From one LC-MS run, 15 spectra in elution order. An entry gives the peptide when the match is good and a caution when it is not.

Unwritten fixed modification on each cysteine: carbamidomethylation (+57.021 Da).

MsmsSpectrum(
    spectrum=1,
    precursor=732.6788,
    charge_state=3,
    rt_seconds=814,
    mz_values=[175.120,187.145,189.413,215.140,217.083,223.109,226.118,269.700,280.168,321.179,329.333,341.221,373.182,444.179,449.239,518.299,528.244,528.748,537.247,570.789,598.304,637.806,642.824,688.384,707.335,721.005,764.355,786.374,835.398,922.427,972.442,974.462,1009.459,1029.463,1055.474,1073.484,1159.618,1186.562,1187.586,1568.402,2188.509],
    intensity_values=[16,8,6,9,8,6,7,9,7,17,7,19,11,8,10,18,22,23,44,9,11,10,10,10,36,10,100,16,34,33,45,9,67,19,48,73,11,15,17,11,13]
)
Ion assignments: 321.179 [y3 +SSK] | 449.239 [y4 +Q] | 707.335 [y7 +GSN] | 764.355 [y8 +G] | 835.398 [y9 +A] | 922.427 [y10 +S] | 1009.459 [y11 +S] | 217.083 [b2 +ES] | 373.182 [b3 +R] | 598.304 [b5 +PQ] | 786.374 [b7 +TS] | 972.442 [b9 +AD] | 1073.484 [b10 +T] | 537.247 [b10++] | 1186.562 [b11 +I] | 1055.474 [b10-H2O] | 528.244 [b10-H2O++] | 187.145 [internal-TI-CO] | 215.140 [internal-TI] | 226.118 [internal-PQ] | 528.748 [b10-H2O++ iso1]
Match: ESRPQTSADTISSAGGSNQSSK isolated at M+1
Match probability: 99%
Share of listed intensity explained: 74%

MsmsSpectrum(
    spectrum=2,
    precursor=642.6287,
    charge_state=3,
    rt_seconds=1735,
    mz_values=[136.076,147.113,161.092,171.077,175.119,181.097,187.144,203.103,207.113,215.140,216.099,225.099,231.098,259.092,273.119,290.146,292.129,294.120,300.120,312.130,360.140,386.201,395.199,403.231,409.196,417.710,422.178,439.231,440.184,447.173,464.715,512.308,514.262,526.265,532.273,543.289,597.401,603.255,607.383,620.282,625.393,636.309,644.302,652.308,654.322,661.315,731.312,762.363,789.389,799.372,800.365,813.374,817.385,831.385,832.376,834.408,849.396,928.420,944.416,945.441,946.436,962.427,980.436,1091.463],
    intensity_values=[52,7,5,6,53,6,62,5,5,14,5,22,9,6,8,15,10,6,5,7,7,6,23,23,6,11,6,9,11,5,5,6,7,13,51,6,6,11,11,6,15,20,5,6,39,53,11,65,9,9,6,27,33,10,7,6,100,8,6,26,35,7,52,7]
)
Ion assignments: 175.119 [y1 +R] | 290.146 [y2 +D] | 403.231 [y3 +I] | 532.273 [y4 +E] | 661.315 [y5 +E] | 762.363 [y6 +T] | 849.396 [y7 +S] | 980.436 [y8 +M] | 215.140 [b2 +TI] | 439.231 [b4 +SH] | 526.265 [b5 +S] | 654.322 [b6 +Q] | 817.385 [b7 +Y] | 409.196 [b7++] | 945.441 [b8 +Q] | 273.119 [y2-NH3] | 386.201 [y3-NH3] | 514.262 [y4-H2O] | 831.385 [y7-H2O] | 832.376 [y7-NH3] | 962.427 [y8-H2O] | 1091.463 [y9-NH3] | 636.309 [b6-H2O] | 799.372 [b7-H2O] | 800.365 [b7-NH3] | 928.420 [b8-NH3] | 464.715 [b8-NH3++] | 187.144 [a2] | 789.389 [a7] | 203.103 [internal-TE-CO] | 216.099 [internal-SQ] | 225.099 [internal-SH] | 231.098 [internal-TE] | 259.092 [internal-EE] | 292.129 [internal-QY] | 294.120 [internal-SHS-H2O] | 312.130 [internal-SHS] | 360.140 [internal-TEE] | 447.173 [internal-STEE] | 136.076 [Y immonium] | 946.436 [b8 iso1]
Match: TISHSQYQMSTEEIDR isolated at M+1
Match probability: 90%
Share of listed intensity explained: 81%

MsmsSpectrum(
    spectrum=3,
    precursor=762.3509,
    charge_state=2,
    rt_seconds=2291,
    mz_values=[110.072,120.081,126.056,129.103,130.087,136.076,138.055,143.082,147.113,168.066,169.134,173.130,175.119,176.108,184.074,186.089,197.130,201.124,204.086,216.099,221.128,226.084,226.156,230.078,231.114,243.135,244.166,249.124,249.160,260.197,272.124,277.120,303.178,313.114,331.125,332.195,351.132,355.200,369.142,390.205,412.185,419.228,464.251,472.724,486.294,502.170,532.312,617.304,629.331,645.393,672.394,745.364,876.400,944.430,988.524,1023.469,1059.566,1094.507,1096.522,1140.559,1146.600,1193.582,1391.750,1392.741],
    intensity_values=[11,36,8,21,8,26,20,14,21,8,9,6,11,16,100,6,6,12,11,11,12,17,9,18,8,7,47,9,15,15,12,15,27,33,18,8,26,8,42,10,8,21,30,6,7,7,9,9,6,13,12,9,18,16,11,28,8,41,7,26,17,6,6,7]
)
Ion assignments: 175.119 [y1 +R] | 303.178 [y2 +Q] | 617.304 [y5 +AQD] | 745.364 [y6 +Q] | 876.400 [y7 +M] | 1023.469 [y8 +F] | 1094.507 [y9 +A] | 1193.582 [y10 +V] | 230.078 [b2 +NN(+0.98)] | 331.125 [b3 +T] | 313.114 [b3-H2O] | 412.185 [b4-H2O] | 419.228 [internal-TVAF] | 120.081 [F immonium]
Match: NN(+0.98)TVAFMQAQDQR
Match probability: 70%
Next best: N(+0.98)NTVAFMQAQDQR (25%)
The site of the modification is ambiguous.

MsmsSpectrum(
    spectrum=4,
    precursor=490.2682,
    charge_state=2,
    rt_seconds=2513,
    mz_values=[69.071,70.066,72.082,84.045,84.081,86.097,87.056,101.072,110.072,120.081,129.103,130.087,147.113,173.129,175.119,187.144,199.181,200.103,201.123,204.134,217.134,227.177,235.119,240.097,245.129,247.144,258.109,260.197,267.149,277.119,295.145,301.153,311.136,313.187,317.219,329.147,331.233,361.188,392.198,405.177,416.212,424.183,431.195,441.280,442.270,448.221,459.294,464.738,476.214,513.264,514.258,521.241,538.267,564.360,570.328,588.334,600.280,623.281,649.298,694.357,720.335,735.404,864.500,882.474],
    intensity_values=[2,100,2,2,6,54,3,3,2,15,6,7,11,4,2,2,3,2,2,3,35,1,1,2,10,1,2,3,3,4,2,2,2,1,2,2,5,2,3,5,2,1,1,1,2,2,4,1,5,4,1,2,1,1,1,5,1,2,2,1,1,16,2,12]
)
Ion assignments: 147.113 [y1 +K] | 260.197 [y2 +L] | 331.233 [y3 +A] | 459.294 [y4 +Q] | 588.334 [y5 +E] | 735.404 [y6 +F] | 882.474 [y7 +F] | 245.129 [b2 +PF] | 392.198 [b3 +F] | 521.241 [b4 +E] | 649.298 [b5 +Q] | 720.335 [b6 +A] | 129.103 [y1-H2O] | 130.087 [y1-NH3] | 441.280 [y4-H2O] | 442.270 [y4-NH3] | 570.328 [y5-H2O] | 217.134 [a2] | 200.103 [internal-QA] | 240.097 [internal-EQ-H2O] | 258.109 [internal-EQ] | 267.149 [internal-FF-CO] | 277.119 [internal-FE] | 295.145 [internal-FF] | 311.136 [internal-EQA-H2O] | 313.187 [internal-QAL] | 329.147 [internal-EQA] | 405.177 [internal-FEQ] | 476.214 [internal-FEQA] | 70.066 [P immonium] | 84.045 [E-H2O immonium] | 84.081 [K-NH3 immonium] | 86.097 [L/I immonium] | 101.072 [Q immonium] | 120.081 [F immonium]
Match: PFFEQALK
Match probability: 99%
Share of listed intensity explained: 86%

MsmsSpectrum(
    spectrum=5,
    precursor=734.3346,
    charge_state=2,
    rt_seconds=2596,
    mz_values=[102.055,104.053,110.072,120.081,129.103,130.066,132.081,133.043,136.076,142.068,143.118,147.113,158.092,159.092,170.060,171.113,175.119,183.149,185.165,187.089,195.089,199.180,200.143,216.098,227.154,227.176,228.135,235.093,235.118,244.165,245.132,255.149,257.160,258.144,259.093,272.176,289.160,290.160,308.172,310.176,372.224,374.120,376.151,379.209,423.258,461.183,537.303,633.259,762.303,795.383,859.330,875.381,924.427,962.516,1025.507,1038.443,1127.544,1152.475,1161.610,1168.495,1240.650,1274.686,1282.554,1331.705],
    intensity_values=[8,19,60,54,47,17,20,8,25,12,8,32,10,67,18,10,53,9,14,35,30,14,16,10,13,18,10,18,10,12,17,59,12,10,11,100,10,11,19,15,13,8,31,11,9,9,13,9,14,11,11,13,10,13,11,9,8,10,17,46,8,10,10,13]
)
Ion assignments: 147.113 [y1 +K] | 310.176 [y2 +Y] | 423.258 [y3 +L] | 537.303 [y4 +N] | 795.383 [y6 +EE] | 924.427 [y7 +E] | 1168.495 [y9 +DE] | 129.103 [y1-H2O] | 272.176 [a2] | 374.120 [internal-DEE] | 102.055 [E immonium] | 136.076 [Y immonium] | 159.092 [W immonium]
Match: WIDEEEENLYK
Match probability: 95%
Share of listed intensity explained: 31%

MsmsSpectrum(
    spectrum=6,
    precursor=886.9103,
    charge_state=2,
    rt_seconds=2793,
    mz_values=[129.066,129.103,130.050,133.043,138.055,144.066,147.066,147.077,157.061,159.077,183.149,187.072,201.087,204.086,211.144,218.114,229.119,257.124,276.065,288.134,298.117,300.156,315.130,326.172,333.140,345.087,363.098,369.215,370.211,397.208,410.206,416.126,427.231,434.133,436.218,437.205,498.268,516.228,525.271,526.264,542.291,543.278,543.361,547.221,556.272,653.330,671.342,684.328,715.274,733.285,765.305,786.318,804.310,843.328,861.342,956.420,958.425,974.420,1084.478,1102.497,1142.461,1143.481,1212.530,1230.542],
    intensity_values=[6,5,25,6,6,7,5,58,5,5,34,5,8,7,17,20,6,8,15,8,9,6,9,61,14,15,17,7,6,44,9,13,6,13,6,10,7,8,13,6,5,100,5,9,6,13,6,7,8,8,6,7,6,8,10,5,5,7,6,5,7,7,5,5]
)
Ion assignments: 147.077 [y1 +Q] | 218.114 [y2 +A] | 333.140 [y3 +D] | 543.278 [y5 +PI] | 671.342 [y6 +Q] | 276.065 [b2 +CD] | 363.098 [b3 +S] | 434.133 [b4 +A] | 547.221 [b5 +L] | 733.285 [b7 +GE] | 804.310 [b8 +A] | 861.342 [b9 +G] | 974.420 [b10 +L] | 1102.497 [b12 +GA] | 1230.542 [b13 +Q] | 129.066 [y1-H2O] | 130.050 [y1-NH3] | 201.087 [y2-NH3] | 315.130 [y3-H2O] | 525.271 [y5-H2O] | 653.330 [y6-H2O] | 345.087 [b3-H2O] | 416.126 [b4-H2O] | 715.274 [b7-H2O] | 786.318 [b8-H2O] | 843.328 [b9-H2O] | 956.420 [b10-H2O] | 1084.478 [b12-H2O] | 1212.530 [b13-H2O] | 133.043 [a1] | 159.077 [internal-SA] | 183.149 [internal-PI-CO] | 187.072 [internal-GE] | 211.144 [internal-PI] | 229.119 [internal-ID] | 257.124 [internal-GAQ] | 300.156 [internal-LGE] | 326.172 [internal-PID] | 370.211 [internal-LGAQ] | 397.208 [internal-PIDA]
Match: CDSALGEAGLGAQPIDAQ
Match probability: 99%
Share of listed intensity explained: 80%

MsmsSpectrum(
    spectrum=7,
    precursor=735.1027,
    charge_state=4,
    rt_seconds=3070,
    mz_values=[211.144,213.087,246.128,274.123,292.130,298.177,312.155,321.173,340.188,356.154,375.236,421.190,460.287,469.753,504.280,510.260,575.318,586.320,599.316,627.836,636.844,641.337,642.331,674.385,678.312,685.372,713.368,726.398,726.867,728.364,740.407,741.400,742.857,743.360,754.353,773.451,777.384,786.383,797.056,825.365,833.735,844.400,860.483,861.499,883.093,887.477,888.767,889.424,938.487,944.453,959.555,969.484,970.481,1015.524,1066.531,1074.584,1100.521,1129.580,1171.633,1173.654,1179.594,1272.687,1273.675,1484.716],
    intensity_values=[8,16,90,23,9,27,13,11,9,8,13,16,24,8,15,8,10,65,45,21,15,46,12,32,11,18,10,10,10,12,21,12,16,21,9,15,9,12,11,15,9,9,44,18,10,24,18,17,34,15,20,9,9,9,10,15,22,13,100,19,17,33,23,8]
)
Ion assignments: 375.236 [y3 +LSR] | 504.280 [y4 +E] | 641.337 [y5 +H] | 321.173 [y5++] | 740.407 [y6 +V] | 887.477 [y7 +F] | 1015.524 [y8 +Q] | 1129.580 [y9 +N] | 1484.716 [y12 +PEE] | 742.857 [y12++] | 786.383 [y13++ +S] | 274.123 [b2 +CL] | 421.190 [b3 +F] | 246.128 [a2] | 743.360 [y12++ iso1]
Match: CLFQGAHHVSIDSPEENQFVHELSR isolated at M+1
Match probability: 90%
Share of listed intensity explained: 27%

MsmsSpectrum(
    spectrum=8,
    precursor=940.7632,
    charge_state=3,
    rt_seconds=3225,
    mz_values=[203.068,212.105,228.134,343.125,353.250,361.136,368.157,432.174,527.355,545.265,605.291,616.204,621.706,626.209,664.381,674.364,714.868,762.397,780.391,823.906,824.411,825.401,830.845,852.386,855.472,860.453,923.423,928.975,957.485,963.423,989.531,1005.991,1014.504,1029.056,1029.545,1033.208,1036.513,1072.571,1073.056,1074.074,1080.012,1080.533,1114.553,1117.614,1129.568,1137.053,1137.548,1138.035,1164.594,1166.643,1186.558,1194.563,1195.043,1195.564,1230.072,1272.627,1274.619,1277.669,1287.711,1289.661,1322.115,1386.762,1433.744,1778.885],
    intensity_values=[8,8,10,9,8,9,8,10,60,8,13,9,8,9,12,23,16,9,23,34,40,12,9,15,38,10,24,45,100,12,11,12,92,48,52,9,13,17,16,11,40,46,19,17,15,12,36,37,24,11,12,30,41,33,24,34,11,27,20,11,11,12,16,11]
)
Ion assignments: 674.364 [y6] | 1272.627 [y12] | 714.868 [y13++ +R] | 780.391 [y14++ +M] | 823.906 [y15++ +S] | 928.975 [y17++ +PL] | 957.485 [y18++ +G] | 1014.504 [y19++ +N] | 1137.053 [y21++ +NM] | 1194.563 [y22++ +D] | 1230.072 [y23++ +A] | 361.136 [b4] | 432.174 [b5 +A] | 1005.991 [y19-NH3++] | 1322.115 [y25-H2O++] | 343.125 [b4-H2O] | 824.411 [y15++ iso1] | 1137.548 [y21++ iso1]
Match: GTSDADNMNGPLSMRPGEESVGPMTLR isolated at M+1
Match probability: 90%
Next best: GTSDADN(+0.98)MNGPLSMRPGEESVGPMTLR (5%)
The 1 Da shift has two readings: isotope or deamidation.
Share of listed intensity explained: 39%

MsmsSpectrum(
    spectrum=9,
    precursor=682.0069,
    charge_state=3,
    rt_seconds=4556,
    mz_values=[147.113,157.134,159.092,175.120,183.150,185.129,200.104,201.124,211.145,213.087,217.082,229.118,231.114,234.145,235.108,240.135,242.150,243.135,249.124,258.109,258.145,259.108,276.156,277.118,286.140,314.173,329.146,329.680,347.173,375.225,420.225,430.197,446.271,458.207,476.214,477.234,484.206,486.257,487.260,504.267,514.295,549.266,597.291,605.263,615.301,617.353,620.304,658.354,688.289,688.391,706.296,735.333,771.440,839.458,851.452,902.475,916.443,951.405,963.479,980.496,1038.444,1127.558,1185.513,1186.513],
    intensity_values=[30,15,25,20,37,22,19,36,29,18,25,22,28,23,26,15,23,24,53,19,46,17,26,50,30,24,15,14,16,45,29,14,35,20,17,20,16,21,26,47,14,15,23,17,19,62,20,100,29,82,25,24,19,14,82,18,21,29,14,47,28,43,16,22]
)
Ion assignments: 147.113 [y1 +K] | 276.156 [y2 +E] | 375.225 [y3 +V] | 504.267 [y4 +E] | 617.353 [y5 +L] | 688.391 [y6 +A] | 851.452 [y7 +Y] | 980.496 [y8 +E] | 1127.558 [y9 +F] | 277.118 [b2 +EF] | 476.214 [b4 +AQ] | 605.263 [b5 +E] | 916.443 [b8 +TPL] | 258.145 [y2-H2O] | 486.257 [y4-H2O] | 963.479 [y8-NH3] | 259.108 [b2-H2O] | 458.207 [b4-H2O] | 688.289 [b6-H2O] | 249.124 [a2] | 157.134 [internal-AL-CO] | 183.150 [internal-PL-CO] | 185.129 [internal-AL] | 200.104 [internal-AQ] | 201.124 [internal-EV-CO] | 211.145 [internal-PL] | 229.118 [internal-EV] | 235.108 [internal-YA] | 243.135 [internal-LE] | 258.109 [internal-QE] | 314.173 [internal-ALE] | 329.146 [internal-AQE] | 347.173 [internal-FAQ] | 430.197 [internal-AQET] | 477.234 [internal-EYAL] | 487.260 [internal-PLFE]
Match: EFAQETPLFEYALEVEK isolated at M+1
Match probability: 99%
Share of listed intensity explained: 62%

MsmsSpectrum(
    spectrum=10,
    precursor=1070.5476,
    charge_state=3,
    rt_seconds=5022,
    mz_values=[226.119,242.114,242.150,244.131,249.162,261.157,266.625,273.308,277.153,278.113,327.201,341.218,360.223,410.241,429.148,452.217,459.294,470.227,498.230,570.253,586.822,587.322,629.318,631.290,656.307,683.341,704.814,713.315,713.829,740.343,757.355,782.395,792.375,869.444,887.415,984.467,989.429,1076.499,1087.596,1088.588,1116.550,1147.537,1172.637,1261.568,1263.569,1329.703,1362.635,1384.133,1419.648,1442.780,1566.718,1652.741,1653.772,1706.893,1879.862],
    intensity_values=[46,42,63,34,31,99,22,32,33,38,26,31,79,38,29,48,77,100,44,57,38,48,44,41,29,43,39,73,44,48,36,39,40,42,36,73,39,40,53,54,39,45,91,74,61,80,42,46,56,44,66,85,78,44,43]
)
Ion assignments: 261.157 [y2 +NK] | 360.223 [y3 +V] | 459.294 [y4 +V] | 1087.596 [y10] | 1329.703 [y12 +NQ] | 1442.780 [y13 +L] | 683.341 [b7] | 782.395 [b8 +V] | 869.444 [b9 +S] | 984.467 [b10 +D] | 1147.537 [b11 +Y] | 1261.568 [b12 +N] | 1652.741 [b15 +YLD] | 244.131 [y2-NH3] | 341.218 [internal-ILN] | 570.253 [internal-PANATD]
Match: LPANATDVSDYNYLDILNQGSIEEIVVNK isolated at M+2
Match probability: 85%
Next best: PLANATDVSDYNYLDILNQGSIEEIVVNK isolated at M+2 (5%)
Two adjacent residues could be the other way round.
Share of listed intensity explained: 35%

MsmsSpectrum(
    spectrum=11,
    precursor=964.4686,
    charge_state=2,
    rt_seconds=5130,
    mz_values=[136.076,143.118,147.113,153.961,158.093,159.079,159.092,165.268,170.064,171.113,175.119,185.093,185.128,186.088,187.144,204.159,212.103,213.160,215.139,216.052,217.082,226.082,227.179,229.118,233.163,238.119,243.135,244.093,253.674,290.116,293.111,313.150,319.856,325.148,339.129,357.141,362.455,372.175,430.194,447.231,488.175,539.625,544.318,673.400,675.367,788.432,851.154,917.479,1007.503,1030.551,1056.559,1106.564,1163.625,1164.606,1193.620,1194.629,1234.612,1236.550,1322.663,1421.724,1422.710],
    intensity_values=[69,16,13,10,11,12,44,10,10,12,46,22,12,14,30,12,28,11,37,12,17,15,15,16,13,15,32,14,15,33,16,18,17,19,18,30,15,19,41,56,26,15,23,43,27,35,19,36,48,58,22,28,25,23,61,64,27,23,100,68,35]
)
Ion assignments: 175.119 [y1 +R] | 447.231 [y4 +GTN] | 673.400 [y6 +II] | 788.432 [y7 +D] | 917.479 [y8 +E] | 1030.551 [y9 +L] | 1193.620 [y10 +Y] | 1322.663 [y11 +E] | 1421.724 [y12 +V] | 217.082 [b2 +SE] | 158.093 [y1-NH3] | 357.141 [b4-H2O] | 488.175 [b5-H2O] | 290.116 [internal-TGM] | 136.076 [Y immonium] | 1194.629 [y10 iso1]
Match: SETGMVEYLEDIIGTNR isolated at M+1
Match probability: 99%
Share of listed intensity explained: 45%

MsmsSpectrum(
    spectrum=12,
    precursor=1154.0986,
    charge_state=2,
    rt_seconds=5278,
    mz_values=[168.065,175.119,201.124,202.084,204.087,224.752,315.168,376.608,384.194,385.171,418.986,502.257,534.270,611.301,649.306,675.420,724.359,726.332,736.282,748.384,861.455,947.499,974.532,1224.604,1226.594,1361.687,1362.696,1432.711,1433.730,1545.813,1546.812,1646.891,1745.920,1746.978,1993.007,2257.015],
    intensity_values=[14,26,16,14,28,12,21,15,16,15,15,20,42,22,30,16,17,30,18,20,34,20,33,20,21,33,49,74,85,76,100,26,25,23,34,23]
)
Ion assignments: 175.119 [y1 +R] | 534.270 [y4 +EVM] | 649.306 [y5 +D] | 861.455 [y7 +LV] | 974.532 [y8 +L] | 1361.687 [y11 +CNL] | 1432.711 [y12 +A] | 1545.813 [y13 +L] | 1745.920 [y15 +TV] | 202.084 [b2 +NS] | 315.168 [b3 +I] | 384.194 [b4-H2O] | 385.171 [b4-NH3] | 201.124 [internal-SI] | 1362.696 [y11 iso1] | 1546.812 [y13 iso1]
Match: NSISSATVLACNLLLVDEVMR isolated at M+2
Match probability: 98%
Share of listed intensity explained: 56%

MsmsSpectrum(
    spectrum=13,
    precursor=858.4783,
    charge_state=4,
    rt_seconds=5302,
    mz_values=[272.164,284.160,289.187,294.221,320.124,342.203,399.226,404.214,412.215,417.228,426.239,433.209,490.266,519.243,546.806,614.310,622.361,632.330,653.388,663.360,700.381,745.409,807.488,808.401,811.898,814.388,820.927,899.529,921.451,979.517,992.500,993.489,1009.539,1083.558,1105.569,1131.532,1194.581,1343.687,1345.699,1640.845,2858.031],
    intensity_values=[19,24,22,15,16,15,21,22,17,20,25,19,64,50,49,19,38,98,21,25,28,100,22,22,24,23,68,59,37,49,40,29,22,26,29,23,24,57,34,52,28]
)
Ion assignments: 289.187 [y3 +AAK] | 404.214 [y4 +D] | 519.243 [y5 +D] | 632.330 [y6 +L] | 745.409 [y7 +I] | 1343.687 [y12] | 1640.845 [y15 +PTV] | 820.927 [y15++] | 272.164 [y3-NH3] | 614.310 [y6-H2O] | 1083.558 [y10-NH3] | 284.160 [internal-PVS] | 342.203 [internal-ILD] | 399.226 [internal-TPTV]
Match: VLPVSPLQTQQILSALTPTVNENQLILDDAAK isolated at M+1
Match probability: 55%
Next best: none of these (45%)

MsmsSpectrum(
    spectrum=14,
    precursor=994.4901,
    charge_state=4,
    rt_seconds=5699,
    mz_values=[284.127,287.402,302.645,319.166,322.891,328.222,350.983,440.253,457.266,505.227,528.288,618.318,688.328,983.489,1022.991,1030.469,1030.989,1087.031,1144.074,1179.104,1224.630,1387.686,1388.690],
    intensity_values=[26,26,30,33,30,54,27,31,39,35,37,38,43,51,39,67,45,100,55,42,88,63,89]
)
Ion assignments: 319.166 [y3 +GDK] | 505.227 [y5 +DA] | 618.318 [y6 +L] | 983.489 [y9 +DHI] | 1224.630 [y12 +GAI] | 1387.686 [y13 +Y] | 1030.469 [y19++] | 1087.031 [y20++ +L] | 1179.104 [y22++ +AL] | 328.222 [b3 +TII] | 457.266 [b4 +E] | 1388.690 [y13 iso1]
Match: TIIETTGCTQAQAEIALLDTDNNLYGAIDHILDAGDK isolated at M+1
Match probability: 75%
Next best: TIIETTGCTQAQAEIALLDTDN(+0.98)NLYGAIDHILDAGDK (5%); none of these (20%)
The 1 Da shift has two readings: isotope or deamidation.

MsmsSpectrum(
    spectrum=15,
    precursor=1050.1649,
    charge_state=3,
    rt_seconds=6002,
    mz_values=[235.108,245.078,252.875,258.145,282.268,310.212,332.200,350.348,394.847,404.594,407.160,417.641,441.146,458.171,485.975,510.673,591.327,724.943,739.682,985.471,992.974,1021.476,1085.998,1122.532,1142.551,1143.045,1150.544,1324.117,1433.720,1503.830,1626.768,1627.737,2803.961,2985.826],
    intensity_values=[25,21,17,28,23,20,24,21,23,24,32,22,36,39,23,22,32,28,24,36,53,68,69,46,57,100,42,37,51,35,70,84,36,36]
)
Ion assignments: 985.471 [y8] | 1122.532 [y9 +H] | 1626.768 [y13] | 992.974 [y17++] | 1085.998 [y19++ +GE] | 1142.551 [y20++ +L] | 332.200 [b3 +ALF] | 258.145 [y2-NH3] | 407.160 [internal-FSGD] | 1143.045 [y20++ iso1]
Match: ALFSGDCILGEGTTVFEDLHDYMTSLQK isolated at M+1
Match probability: 90%
Share of listed intensity explained: 40%

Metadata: The proteins were cleaved with trypsin. Which fragmentation method? HCD.